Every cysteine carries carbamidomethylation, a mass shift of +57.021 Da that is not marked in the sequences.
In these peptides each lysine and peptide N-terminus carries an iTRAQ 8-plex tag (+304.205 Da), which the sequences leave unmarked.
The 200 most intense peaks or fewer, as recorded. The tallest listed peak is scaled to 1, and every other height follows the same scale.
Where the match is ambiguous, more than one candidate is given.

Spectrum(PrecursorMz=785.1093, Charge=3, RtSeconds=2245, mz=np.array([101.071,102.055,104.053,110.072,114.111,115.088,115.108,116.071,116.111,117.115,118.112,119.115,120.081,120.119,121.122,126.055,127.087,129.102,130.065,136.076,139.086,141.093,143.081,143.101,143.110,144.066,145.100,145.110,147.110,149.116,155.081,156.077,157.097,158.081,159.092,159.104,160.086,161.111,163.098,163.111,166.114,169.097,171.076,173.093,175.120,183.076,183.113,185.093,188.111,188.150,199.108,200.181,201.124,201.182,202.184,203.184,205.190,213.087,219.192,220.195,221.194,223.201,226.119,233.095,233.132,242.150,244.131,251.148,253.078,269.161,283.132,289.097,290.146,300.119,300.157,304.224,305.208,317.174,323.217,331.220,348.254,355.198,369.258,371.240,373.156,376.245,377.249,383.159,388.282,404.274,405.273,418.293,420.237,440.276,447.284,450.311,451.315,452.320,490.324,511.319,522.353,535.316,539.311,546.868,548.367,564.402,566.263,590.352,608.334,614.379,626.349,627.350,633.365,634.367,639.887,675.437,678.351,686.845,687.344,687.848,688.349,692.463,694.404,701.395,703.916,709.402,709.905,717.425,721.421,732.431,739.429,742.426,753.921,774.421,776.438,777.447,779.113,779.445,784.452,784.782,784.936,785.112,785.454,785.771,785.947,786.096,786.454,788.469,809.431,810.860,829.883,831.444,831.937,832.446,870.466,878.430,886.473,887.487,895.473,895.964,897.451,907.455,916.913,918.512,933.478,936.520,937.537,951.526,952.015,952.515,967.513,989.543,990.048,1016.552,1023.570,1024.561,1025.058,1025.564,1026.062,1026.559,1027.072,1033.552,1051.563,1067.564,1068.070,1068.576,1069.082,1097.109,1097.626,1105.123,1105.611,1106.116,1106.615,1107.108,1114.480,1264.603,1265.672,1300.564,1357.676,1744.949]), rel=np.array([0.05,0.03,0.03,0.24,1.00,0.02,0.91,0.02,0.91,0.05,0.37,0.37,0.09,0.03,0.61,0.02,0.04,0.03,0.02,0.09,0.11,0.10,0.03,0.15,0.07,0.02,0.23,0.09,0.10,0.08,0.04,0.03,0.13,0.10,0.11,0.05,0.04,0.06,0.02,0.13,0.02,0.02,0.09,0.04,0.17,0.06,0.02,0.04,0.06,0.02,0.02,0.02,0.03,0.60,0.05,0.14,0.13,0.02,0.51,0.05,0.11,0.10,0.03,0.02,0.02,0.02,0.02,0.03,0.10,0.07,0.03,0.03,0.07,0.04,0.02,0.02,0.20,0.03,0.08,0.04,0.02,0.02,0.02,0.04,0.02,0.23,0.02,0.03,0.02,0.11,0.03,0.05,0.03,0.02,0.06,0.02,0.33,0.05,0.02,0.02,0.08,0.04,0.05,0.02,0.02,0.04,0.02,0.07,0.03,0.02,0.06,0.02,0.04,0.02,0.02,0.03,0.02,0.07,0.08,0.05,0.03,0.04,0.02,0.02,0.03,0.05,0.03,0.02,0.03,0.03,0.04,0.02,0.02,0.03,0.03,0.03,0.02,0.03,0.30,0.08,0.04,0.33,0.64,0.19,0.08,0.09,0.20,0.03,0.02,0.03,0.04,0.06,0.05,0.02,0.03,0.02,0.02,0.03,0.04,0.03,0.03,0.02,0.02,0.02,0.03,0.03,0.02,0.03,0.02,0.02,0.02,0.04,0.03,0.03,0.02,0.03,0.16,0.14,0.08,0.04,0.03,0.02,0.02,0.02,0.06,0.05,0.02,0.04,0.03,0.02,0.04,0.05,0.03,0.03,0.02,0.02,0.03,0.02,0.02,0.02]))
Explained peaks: 101.071 = imm. Q | 102.055 = imm. E | 104.053 = imm. M | 114.111 = reporter ion | 115.108 = reporter ion | 116.111 = reporter ion | 117.115 = reporter ion | 118.112 = reporter ion | 119.115 = reporter ion | 120.119 = reporter ion | 121.122 = reporter ion | 136.076 = imm. Y | 348.254 = a1 | 376.245 = b1 | 377.249 = b1 isotope | 451.315 = y1 | 452.320 = y1 isotope | 511.319 = a2 | 539.311 = b2 | 564.402 = y2 | 608.334 = b3-H2O | 626.349 = b3 | 627.350 = b3 isotope | 675.437 = y3-NH3 | 692.463 = y3 | 709.402 = b7++ | 709.905 = b7++ isotope | 721.421 = b4-H2O | 739.429 = b4 | 742.426 = y7++ | 779.113 = p-H2O+++ | 779.445 = p-NH3+++ | 785.112 = p+++ | 831.444 = b9++ | 870.466 = b5 | 886.473 = b10-H2O++ | 895.473 = b10++ | 918.512 = y5-H2O | 936.520 = y5 | 952.015 = b11++ | 952.515 = b11++ isotope | 989.543 = y11++ | 990.048 = y11++ isotope | 1033.552 = y6-H2O | 1051.563 = y6
Proposed peptide: AYSIMKDEDQIK - firm
PTMs: only the fixed ones
Chemical formula: C83[13C]21H173N24[15N]3O31S
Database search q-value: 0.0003
Precursor neutral mass: 2352.306 Da
Residues the ladder does not order: E8-D9

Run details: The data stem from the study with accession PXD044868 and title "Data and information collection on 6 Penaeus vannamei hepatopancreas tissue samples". The specimen is from Penaeus vannamei. Experimental condition: material: hepatopancreas; treatment: white spot syndrome virus infection; time: 12 h post infection. The protease used was trypsin. Which instrument? Q Exactive HF.